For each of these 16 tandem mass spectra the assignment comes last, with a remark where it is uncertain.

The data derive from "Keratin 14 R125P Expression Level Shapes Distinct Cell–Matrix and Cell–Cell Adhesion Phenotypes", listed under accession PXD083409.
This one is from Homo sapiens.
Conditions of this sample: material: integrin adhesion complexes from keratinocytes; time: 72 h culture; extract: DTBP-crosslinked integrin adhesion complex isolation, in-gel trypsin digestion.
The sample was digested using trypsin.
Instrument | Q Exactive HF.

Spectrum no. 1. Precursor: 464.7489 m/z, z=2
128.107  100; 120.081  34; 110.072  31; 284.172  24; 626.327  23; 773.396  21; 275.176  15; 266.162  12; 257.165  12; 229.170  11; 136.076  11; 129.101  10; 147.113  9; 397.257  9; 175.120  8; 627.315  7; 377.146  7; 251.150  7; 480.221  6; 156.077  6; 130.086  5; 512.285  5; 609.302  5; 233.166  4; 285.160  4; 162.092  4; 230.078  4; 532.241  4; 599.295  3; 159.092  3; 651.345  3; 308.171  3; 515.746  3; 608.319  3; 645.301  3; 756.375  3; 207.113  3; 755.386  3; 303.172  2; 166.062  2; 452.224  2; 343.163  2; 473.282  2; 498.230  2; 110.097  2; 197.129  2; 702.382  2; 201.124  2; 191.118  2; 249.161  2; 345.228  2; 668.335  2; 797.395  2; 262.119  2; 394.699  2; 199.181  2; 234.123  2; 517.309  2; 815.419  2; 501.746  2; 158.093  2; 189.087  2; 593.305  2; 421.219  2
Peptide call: [+42.0106]-LFNDIHK
Confidence: 80%
Peak assignments:
128.107 → a1
120.081 → immonium F
110.072 → immonium H
284.172 → y2
626.327 → y5
773.396 → y6
275.176 → a2
266.162 → y2-H2O
129.101 → y1-H2O
147.113 → y1
397.257 → y3
627.315 → b5-H2O
377.146 → int. FND
251.150 → int. IH
480.221 → int. NDIH
130.086 → y1-NH3
512.285 → y4
609.302 → y5-NH3
285.160 → b2-H2O
230.078 → int. ND
532.241 → b4
608.319 → y5-H2O
756.375 → y6-NH3
755.386 → y6-H2O
303.172 → b2
343.163 → int. NDI
262.119 → int. FN
234.123 → int. FN-CO

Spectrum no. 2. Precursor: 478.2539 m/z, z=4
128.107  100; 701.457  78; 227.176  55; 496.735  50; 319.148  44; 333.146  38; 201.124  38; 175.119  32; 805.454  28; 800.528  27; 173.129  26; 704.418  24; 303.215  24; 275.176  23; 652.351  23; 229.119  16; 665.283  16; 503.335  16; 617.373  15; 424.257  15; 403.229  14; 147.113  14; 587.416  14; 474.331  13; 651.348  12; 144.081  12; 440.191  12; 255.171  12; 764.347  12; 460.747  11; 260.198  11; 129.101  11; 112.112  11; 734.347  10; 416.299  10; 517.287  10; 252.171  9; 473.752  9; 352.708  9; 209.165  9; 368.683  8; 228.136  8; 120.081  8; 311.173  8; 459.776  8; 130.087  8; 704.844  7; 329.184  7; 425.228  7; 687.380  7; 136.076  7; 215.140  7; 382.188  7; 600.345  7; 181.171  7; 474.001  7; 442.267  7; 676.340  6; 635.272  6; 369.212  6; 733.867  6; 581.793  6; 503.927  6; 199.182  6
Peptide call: LSLSPEVLDLTSNSLKR plus a calcium ion in place of two protons (+37.947 Da), site not determined
Confidence: 90%
Peak assignments:
201.124 → b2
175.119 → y1
805.454 → y7
173.129 → a2
303.215 → y2
665.283 → b6
503.335 → y4
617.373 → y5
403.229 → y7++
764.347 → b7
416.299 → y3
517.287 → y9++
252.171 → y4++
473.752 → parent-H2O++++
352.708 → y6++
459.776 → y8++
687.380 → y6-NH3
600.345 → y5-NH3
474.001 → parent-NH3++++
503.927 → y13+++

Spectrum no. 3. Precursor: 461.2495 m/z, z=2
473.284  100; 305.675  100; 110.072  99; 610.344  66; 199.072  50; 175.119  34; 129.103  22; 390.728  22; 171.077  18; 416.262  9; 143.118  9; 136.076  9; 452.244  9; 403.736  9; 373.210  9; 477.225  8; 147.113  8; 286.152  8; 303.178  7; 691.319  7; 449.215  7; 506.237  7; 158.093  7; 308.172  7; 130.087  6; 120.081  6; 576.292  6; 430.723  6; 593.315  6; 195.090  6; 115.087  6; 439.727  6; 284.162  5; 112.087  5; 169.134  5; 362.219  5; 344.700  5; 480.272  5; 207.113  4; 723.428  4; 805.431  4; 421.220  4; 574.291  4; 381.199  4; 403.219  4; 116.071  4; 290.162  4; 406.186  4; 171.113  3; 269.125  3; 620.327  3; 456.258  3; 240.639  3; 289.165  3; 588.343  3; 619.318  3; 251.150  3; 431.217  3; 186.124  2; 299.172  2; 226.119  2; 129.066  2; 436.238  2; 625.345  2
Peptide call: [+26.0157]-DGLHGIQR
Confidence: 90%
Peak assignments:
473.284 → y4
305.675 → y5++
110.072 → immonium H
610.344 → y5
199.072 → b2
175.119 → y1
390.728 → y7++
171.077 → a2
416.262 → y3
143.118 → int. GL-CO
452.244 → parent-H2O++
286.152 → y2-NH3
303.178 → y2
449.215 → b4
506.237 → b5
158.093 → y1-NH3
308.172 → int. GLH
593.315 → y5-NH3
195.090 → int. HG
284.162 → a3
112.087 → immonium R-NH3
362.219 → y6++
723.428 → y6
421.220 → a4
171.113 → int. GL
456.258 → y4-NH3
619.318 → b6
251.150 → int. LH
299.172 → int. GIQ

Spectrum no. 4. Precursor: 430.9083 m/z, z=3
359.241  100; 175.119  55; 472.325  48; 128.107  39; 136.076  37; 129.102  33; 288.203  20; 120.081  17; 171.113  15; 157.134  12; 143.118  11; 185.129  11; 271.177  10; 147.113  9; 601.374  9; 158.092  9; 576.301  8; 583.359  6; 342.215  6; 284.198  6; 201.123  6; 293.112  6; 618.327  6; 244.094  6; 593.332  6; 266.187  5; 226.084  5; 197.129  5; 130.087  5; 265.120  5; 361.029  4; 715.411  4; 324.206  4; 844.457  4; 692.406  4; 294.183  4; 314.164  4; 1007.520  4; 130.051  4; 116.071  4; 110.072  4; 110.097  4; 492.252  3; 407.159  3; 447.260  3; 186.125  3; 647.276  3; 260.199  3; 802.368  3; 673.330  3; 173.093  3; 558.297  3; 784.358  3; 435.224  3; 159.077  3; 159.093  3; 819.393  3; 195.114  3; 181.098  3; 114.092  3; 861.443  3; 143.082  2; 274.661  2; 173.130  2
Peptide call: [+42.0106]-LKYENELALR
Confidence: 90%
Peak assignments:
359.241 → y3
175.119 → y1
472.325 → y4
128.107 → a1
136.076 → immonium Y
288.203 → y2
157.134 → int. LA-CO
185.129 → int. LA
271.177 → y2-NH3
601.374 → y5
158.092 → y1-NH3
576.301 → b4
583.359 → y5-H2O
342.215 → y3-NH3
284.198 → b2
293.112 → int. YE
244.094 → int. EN
266.187 → b2-H2O
226.084 → int. EN-H2O
265.120 → int. YE-CO
715.411 → y6
844.457 → y7
1007.520 → y8
407.159 → int. YEN
447.260 → b3
802.368 → b6-NH3
673.330 → b5-NH3
558.297 → b4-H2O
819.393 → b6

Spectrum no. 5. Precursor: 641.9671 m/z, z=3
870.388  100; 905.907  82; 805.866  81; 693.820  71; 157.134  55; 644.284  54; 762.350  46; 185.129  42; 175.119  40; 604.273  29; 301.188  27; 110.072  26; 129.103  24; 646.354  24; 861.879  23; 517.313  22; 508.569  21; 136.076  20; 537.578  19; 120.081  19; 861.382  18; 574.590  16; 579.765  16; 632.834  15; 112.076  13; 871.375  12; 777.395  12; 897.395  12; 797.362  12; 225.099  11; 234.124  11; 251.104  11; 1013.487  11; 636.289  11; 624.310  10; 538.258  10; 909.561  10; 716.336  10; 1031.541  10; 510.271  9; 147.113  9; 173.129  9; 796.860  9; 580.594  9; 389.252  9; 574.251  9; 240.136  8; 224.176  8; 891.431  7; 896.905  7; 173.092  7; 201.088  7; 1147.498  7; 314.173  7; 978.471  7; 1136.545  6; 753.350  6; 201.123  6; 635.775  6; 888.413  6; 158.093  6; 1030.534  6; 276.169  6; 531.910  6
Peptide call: LAESHVESASNMEQLTR with a sodium ion in place of a proton (+21.982 Da) (unlocalised)
Confidence: 90%
Peak assignments:
870.388 → y15++
905.907 → y16++
805.866 → y14++
693.820 → y12++
157.134 → a2
644.284 → y11++
762.350 → y13++
185.129 → b2
175.119 → y1
604.273 → y16+++
110.072 → immonium H
646.354 → y5
861.879 → y15-NH3++
517.313 → y4
537.578 → y14+++
861.382 → y15-H2O++
777.395 → y6
897.395 → y16-NH3++
797.362 → y14-H2O++ isotope
225.099 → int. SH
251.104 → int. VE[+21.9819]
636.289 → parent-NH3+++
796.860 → y14-H2O++
580.594 → y15+++
389.252 → y3
574.251 → b11++
891.431 → y7
896.905 → y16-H2O++
173.092 → int. AE-CO
201.088 → int. AE
1147.498 → b11
314.173 → b3
978.471 → y8
1136.545 → y10
753.350 → y13-H2O++
635.775 → y11-NH3++
158.093 → y1-NH3
276.169 → y2

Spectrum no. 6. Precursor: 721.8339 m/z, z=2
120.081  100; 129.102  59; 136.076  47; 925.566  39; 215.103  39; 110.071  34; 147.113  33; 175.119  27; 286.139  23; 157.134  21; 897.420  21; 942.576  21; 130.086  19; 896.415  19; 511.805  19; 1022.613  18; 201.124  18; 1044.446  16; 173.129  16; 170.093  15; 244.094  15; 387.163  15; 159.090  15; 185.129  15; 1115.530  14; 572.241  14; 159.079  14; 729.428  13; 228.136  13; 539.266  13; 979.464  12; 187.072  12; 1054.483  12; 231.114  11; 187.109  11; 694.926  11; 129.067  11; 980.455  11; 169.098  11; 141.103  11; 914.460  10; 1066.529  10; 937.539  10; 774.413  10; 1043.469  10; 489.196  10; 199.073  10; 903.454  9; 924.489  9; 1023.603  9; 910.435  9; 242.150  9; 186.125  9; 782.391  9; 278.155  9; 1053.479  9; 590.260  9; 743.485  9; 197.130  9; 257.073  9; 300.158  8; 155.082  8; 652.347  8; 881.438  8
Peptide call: no reliable match

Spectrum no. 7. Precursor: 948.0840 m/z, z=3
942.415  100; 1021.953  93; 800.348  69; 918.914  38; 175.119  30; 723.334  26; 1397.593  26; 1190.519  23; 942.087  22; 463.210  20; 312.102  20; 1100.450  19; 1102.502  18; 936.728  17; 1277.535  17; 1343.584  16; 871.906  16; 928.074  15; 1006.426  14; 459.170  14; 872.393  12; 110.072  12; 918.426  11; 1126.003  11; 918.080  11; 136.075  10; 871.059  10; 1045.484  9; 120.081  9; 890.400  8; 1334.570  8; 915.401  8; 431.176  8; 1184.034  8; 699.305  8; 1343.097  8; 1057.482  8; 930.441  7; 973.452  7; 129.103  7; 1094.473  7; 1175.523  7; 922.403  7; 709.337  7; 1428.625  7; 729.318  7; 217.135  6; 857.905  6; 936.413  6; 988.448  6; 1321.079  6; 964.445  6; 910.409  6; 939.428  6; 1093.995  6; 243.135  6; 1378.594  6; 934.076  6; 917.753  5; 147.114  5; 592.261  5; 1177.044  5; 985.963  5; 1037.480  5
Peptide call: unassigned

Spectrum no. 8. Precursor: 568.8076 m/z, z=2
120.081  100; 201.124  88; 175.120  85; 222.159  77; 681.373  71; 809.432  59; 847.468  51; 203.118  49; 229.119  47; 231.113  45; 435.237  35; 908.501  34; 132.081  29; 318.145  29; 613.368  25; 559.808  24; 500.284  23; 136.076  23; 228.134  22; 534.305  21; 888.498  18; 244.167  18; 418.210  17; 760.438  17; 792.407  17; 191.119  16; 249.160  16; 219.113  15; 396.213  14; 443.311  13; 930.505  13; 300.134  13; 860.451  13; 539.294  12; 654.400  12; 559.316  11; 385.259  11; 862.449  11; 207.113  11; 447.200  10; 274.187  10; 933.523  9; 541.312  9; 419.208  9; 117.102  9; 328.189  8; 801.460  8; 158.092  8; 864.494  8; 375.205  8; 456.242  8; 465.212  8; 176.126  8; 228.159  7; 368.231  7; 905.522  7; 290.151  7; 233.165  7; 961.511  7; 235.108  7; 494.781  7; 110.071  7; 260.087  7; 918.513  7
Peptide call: DIVQFVPYR
Confidence: 90%
Peak assignments:
120.081 → immonium F
201.124 → a2
175.120 → y1
681.373 → y5
809.432 → y6
229.119 → b2
435.237 → y3
908.501 → y7
559.808 → parent-H2O++
136.076 → immonium Y
228.134 → int. VQ
534.305 → y4
418.210 → y3-NH3
792.407 → y6-NH3
328.189 → b3
158.092 → y1-NH3
375.205 → int. VQF
456.242 → b4

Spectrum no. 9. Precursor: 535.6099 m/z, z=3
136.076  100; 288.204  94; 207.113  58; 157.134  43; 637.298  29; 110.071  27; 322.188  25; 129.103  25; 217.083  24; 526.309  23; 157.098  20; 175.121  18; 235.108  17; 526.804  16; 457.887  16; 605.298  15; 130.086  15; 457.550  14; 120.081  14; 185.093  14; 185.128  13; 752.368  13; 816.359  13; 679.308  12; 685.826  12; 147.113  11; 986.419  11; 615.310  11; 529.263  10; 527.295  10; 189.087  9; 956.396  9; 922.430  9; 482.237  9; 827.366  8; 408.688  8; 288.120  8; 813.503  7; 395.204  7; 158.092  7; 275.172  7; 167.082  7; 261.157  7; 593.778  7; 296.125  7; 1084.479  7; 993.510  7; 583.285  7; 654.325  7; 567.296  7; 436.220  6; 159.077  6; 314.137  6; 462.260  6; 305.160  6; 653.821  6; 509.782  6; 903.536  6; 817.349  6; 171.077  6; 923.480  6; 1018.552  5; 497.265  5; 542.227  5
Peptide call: ALTDADN[+0.9840]SVNKLTNK
Confidence: 75%
Could also be: ALTDADNSVN[+0.9840]KLTNK (prob. 10%)
The doubt is over which residue is modified.
Peak assignments (first sequence):
157.134 → a2
129.103 → y1-H2O
130.086 → y1-NH3
185.128 → b2
147.113 → y1
261.157 → y2
567.296 → y10++
509.782 → y9++
903.536 → y8
1018.552 → y9

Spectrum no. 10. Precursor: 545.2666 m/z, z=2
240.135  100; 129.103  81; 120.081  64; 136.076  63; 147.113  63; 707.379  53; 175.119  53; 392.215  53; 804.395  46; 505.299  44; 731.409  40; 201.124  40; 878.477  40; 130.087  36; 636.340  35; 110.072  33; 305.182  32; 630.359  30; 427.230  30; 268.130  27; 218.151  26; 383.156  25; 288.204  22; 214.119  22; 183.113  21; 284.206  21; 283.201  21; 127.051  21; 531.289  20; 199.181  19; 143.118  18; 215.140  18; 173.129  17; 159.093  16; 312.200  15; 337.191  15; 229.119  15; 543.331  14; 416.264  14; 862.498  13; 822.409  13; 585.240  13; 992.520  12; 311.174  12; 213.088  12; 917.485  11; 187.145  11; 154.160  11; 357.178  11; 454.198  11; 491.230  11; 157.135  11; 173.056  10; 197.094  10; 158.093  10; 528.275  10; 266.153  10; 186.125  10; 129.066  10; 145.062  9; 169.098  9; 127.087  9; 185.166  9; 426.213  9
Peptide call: GDID[-18.0106]AMISSAK
Confidence: 80%
Peak assignments:
129.103 → y1-H2O
147.113 → y1
707.379 → y7
392.215 → y4
804.395 → y8
505.299 → y5
201.124 → y2-NH3
130.087 → y1-NH3
636.340 → y6
305.182 → y3
268.130 → b3-H2O
218.151 → y2
383.156 → b4
585.240 → b6
917.485 → y9
454.198 → b5
173.056 → b2
145.062 → a2

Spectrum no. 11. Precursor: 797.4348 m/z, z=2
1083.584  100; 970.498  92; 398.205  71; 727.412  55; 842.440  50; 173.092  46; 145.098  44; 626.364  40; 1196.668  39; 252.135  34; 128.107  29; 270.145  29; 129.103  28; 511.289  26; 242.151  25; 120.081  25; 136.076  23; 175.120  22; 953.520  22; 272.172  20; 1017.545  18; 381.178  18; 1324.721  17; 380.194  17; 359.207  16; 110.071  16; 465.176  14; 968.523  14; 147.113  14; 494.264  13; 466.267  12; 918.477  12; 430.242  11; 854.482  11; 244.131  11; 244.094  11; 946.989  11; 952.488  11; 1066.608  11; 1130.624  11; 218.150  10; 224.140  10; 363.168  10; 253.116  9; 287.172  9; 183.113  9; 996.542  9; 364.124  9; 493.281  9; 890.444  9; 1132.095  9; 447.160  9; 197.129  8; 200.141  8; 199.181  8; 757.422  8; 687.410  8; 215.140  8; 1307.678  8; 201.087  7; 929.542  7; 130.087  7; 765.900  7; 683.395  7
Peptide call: [+42.0106]-INQLLQDTPVASPR
Confidence: 25%
Peak assignments:
1083.584 → y10
970.498 → y9
398.205 → b3
727.412 → y7
842.440 → y8
626.364 → y6
1196.668 → y11
252.135 → b2-H2O
128.107 → a1
270.145 → b2
511.289 → b4
242.151 → a2
175.120 → y1
272.172 → y2
381.178 → b3-NH3
1324.721 → y12
380.194 → b3-H2O
359.207 → y3
494.264 → b4-NH3
430.242 → y4
244.094 → int. QD
952.488 → y9-H2O
253.116 → b2-NH3
493.281 → b4-H2O
197.129 → int. PV

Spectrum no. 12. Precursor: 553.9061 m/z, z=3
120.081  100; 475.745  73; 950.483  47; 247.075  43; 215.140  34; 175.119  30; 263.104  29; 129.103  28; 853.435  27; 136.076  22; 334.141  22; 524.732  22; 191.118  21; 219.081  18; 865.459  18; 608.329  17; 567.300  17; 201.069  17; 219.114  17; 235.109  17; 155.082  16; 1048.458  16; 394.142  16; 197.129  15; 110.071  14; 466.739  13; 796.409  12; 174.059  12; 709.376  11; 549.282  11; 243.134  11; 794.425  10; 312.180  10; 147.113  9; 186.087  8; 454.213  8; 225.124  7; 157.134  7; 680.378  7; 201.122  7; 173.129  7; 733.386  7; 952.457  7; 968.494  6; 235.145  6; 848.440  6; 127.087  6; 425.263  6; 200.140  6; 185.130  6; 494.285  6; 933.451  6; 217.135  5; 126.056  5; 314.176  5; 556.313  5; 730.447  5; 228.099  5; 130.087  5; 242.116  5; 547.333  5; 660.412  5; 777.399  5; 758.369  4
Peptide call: MDFAFPGSTNS[+79.9663]LHR
Confidence: 98%
Peak assignments:
120.081 → immonium F
475.745 → y9-H3PO4++
950.483 → y9-H3PO4
247.075 → b2
175.119 → y1
263.104 → int. DF
853.435 → y8-H3PO4
334.141 → int. DFA
524.732 → y9++
191.118 → int. FA-CO
219.081 → a2
608.329 → y5-H3PO4
219.114 → int. FA
235.109 → int. DF-CO
155.082 → int. PG
1048.458 → y9
394.142 → b3
110.071 → immonium H
796.409 → y7-H3PO4
709.376 → y6-H3PO4
549.282 → y10-H3PO4++
312.180 → y2
127.087 → int. PG-CO
425.263 → y3
494.285 → y4-H3PO4
242.116 → int. PGS

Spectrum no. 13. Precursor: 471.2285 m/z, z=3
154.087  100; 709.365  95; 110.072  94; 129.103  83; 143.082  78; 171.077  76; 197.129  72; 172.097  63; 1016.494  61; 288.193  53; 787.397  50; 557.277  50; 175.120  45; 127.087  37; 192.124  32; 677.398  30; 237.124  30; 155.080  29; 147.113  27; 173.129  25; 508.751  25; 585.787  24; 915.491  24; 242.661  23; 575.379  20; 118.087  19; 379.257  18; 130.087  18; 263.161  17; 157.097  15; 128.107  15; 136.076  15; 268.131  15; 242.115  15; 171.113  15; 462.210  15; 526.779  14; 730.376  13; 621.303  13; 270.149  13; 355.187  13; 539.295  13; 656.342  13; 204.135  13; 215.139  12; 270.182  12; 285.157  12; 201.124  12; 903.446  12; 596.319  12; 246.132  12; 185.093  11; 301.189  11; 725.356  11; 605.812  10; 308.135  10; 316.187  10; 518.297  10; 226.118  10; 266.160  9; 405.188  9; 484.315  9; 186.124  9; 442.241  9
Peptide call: GP[+15.9949]AGPP[+15.9949]GHP[+15.9949]GPP[+15.9949]GPR
Confidence: 70%
Peak assignments:
709.365 → y7
110.072 → immonium H
143.082 → a2
171.077 → b2
1016.494 → y10
557.277 → y11++
175.120 → y1
508.751 → y10++
585.787 → y12++
268.131 → int. GPP[+15.9949]
242.115 → b3
621.303 → y13++
270.149 → y5++
355.187 → y7++
539.295 → y5
903.446 → y9
596.319 → y6
308.135 → int. P[+15.9949]GH
226.118 → int. AGP
405.188 → int. PP[+15.9949]GH
442.241 → y4

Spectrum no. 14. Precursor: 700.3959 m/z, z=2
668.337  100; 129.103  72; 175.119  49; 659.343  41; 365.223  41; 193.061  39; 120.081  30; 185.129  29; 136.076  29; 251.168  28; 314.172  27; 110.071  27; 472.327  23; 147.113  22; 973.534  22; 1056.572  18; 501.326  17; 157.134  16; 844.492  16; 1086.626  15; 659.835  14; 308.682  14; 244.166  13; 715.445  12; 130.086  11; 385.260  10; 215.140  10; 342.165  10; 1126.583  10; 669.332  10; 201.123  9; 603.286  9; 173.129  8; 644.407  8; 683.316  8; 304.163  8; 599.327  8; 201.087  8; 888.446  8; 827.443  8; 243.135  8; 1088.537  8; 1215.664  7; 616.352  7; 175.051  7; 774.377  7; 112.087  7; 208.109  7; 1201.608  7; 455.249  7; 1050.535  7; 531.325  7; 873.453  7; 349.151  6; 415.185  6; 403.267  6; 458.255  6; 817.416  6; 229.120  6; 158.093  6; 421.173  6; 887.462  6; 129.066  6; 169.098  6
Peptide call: LAELEEALQK[+57.0215]AK
Confidence: 75%
Peak assignments:
129.103 → y1-H2O
185.129 → b2
314.172 → b3
147.113 → y1
973.534 → y8
157.134 → a2
844.492 → y7
1086.626 → y9
715.445 → y6
130.086 → y1-NH3
201.123 → y2-NH3
644.407 → y5
599.327 → y10-H2O++
1215.664 → y10
531.325 → y4
403.267 → y3

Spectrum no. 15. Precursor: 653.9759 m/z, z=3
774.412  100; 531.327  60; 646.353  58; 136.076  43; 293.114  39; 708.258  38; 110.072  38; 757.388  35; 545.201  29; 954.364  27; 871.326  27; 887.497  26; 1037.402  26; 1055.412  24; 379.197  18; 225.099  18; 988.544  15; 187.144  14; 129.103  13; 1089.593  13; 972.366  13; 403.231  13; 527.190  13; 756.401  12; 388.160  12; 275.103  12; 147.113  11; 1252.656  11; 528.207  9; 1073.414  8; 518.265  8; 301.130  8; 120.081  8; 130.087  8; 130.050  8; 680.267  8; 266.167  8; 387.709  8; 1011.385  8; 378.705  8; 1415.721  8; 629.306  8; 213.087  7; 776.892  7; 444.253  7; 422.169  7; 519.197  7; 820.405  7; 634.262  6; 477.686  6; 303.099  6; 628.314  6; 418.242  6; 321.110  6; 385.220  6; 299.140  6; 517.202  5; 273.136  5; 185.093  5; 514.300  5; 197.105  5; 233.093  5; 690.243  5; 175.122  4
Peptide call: [+42.0106]-DYSHYYTTIQDLRDK
Confidence: 65%
Peak assignments:
774.412 → y6
531.327 → y4
646.353 → y5
136.076 → immonium Y
293.114 → a2
708.258 → b5
110.072 → immonium H
757.388 → y6-NH3
545.201 → b4
954.364 → b7-H2O
871.326 → b6
887.497 → y7
1055.412 → b8-H2O
379.197 → y6-NH3++
225.099 → int. SH
988.544 → y8
129.103 → y1-H2O
1089.593 → y9
972.366 → b7
527.190 → b4-H2O
756.401 → y6-H2O
388.160 → int. YSH
147.113 → y1
1252.656 → y10
528.207 → b8-H2O++
1073.414 → b8
518.265 → y12+++
301.130 → int. HY
130.087 → y1-NH3
130.050 → a1
680.267 → a5
266.167 → y4++
387.709 → y6++
378.705 → y6-H2O++
1415.721 → y11
776.892 → y12++
444.253 → y7++
820.405 → y13++
477.686 → b7-H2O++
303.099 → b2-H2O
418.242 → y3
321.110 → b2
385.220 → int. DLR
517.202 → a4
273.136 → int. HY-CO
514.300 → y4-NH3
197.105 → int. SH-CO

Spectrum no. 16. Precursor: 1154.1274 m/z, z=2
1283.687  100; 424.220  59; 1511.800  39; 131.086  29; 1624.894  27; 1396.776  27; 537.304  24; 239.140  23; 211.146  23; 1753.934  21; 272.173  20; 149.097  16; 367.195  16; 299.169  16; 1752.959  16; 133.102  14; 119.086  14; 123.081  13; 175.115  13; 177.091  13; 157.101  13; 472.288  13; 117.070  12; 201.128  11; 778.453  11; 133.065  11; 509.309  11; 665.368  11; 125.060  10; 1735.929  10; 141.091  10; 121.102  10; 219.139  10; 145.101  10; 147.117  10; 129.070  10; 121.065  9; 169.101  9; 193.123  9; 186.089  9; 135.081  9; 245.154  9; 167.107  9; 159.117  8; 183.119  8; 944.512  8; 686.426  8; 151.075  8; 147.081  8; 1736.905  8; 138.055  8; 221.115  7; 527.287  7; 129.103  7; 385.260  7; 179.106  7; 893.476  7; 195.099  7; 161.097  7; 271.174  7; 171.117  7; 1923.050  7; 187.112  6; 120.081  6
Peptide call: [+42.0106]-TLQGLQLDLPLEEETLSLPR
Confidence: 35%
Peak assignments:
1283.687 → y11
424.220 → b4-H2O
1511.800 → y13
1624.894 → y14
1396.776 → y12
537.304 → b5-H2O
239.140 → b2-H2O
211.146 → int. LP
272.173 → y2
367.195 → b3-H2O
1752.959 → y15
472.288 → y4
778.453 → b7-H2O
665.368 → b6-H2O
1735.929 → y15-NH3
186.089 → int. QG
944.512 → y8
686.426 → y6
385.260 → y3
893.476 → b8-H2O
1923.050 → y17